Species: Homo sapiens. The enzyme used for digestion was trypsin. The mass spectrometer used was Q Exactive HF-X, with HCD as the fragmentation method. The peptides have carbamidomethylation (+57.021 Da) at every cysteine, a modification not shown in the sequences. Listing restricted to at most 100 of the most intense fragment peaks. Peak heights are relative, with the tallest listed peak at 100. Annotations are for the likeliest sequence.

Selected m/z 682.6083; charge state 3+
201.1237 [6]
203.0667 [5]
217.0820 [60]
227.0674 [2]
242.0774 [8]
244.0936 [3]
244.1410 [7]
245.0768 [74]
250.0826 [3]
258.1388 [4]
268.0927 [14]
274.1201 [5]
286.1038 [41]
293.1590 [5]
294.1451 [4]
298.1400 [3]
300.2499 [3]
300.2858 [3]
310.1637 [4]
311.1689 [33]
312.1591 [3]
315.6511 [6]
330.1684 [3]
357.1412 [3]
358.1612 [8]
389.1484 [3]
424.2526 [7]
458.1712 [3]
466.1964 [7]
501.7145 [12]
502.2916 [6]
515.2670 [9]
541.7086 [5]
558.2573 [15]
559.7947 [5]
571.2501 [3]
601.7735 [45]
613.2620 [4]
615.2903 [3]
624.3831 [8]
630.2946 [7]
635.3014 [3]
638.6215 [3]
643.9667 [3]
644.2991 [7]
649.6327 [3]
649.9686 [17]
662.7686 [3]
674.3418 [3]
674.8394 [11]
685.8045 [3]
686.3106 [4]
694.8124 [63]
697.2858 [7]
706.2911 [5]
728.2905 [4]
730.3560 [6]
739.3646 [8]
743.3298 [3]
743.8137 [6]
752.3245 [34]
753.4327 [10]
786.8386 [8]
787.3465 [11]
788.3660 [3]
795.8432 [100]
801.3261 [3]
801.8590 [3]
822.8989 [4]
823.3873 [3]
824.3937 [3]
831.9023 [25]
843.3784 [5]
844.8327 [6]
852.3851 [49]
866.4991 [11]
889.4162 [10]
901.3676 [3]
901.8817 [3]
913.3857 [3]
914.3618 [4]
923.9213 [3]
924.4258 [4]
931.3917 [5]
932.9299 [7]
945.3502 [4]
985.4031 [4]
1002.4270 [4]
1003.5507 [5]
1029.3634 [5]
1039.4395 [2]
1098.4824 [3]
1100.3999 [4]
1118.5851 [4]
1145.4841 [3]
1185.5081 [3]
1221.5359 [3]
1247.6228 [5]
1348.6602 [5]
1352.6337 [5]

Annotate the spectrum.
1029.3634 = y8 | 1100.3999 = y9 +A | 844.8327 = y14²⁺ | 901.3676 = y15²⁺ +L | 245.0768 = b2 +DE | 358.1612 = b3 +L | 244.1410 = y2-H3PO4 | 515.2670 = y4-H3PO4 | 258.1388 = y4-H3PO4²⁺ | 630.2946 = y5-H3PO4 | 315.6511 = y5-H3PO4²⁺ | 931.3917 = y8-H3PO4 | 466.1964 = y8-H3PO4²⁺ | 1002.4270 = y9-H3PO4 | 501.7145 = y9-H3PO4²⁺ | 558.2573 = y10-H3PO4²⁺ | 601.7735 = y11-H3PO4²⁺ | 694.8124 = y12-H3PO4²⁺ | 752.3245 = y13-H3PO4²⁺ | 795.8432 = y14-H3PO4²⁺ | 852.3851 = y15-H3PO4²⁺ | 227.0674 = b2-H2O | 728.2905 = b6-H2O | 1185.5081 = b11-H2O | 217.0820 = a2 | 330.1684 = a3 | 201.1237 = internal LS | 203.0667 = internal SD | 274.1201 = internal WS | 389.1484 = internal SDW

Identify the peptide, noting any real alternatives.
{"DELSDWSLAGEDDRDS(+79.97)R": 0.99}

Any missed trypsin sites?
Yes: after R14 (1 in all).

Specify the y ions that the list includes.
y8, y9, y14 and y15.

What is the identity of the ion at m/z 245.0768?
mz=245.0768; ion=b2; description=the first 2 residues (DE), charge 1+

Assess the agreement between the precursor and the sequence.
A theoretical m/z of 682.6077 puts the error at +1.0 ppm.